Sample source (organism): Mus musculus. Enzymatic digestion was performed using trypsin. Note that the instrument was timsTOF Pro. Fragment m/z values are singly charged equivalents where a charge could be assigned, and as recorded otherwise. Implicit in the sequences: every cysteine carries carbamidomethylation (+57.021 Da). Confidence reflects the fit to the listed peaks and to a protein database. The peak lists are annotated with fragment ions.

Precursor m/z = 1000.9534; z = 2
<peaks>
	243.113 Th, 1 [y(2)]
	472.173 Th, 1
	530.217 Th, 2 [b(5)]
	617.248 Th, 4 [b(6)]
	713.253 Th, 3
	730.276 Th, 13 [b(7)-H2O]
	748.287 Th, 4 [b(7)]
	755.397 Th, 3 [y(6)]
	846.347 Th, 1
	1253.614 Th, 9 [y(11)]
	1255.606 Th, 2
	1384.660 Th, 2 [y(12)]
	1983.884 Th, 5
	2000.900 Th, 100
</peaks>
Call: NTDQASMPDNTAAQK(hib)VSH
Estimated probability: 0.40